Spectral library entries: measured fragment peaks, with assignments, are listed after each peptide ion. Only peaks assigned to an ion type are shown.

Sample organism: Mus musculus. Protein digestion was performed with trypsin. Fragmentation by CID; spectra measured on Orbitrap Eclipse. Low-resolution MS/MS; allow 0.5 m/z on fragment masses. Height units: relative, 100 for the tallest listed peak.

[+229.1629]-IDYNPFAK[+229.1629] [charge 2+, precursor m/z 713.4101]
343.25 18 b1
376.34 32 y1
458.26 56 b2
621.35 23 b3
691.52 100 y4
704.19 74 prec-H2O^2
735.30 50 b4
805.31 18 y5
968.53 50 y6
1050.53 17 b7
1083.64 35 y7
ID confidence: 99%

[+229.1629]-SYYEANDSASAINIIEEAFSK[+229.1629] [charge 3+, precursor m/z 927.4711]
376.32 37 y1
463.32 38 y2
610.35 37 y3
611.43 17 y3 M+1
681.39 18 y4
685.81 20 b11-H2O^2
856.41 10 b14-H2O^2 or b14-NH3^2
864.82 70 b14^2
939.56 9 y6
1050.48 20 b17^2
1052.59 25 y7
1086.00 45 b18^2
1159.85 80 b19^2
1203.51 100 b20^2
1230.60 13 b9
1279.80 9 y9
1501.67 23 b12
1502.68 20 b12 M+1
ID confidence: 99%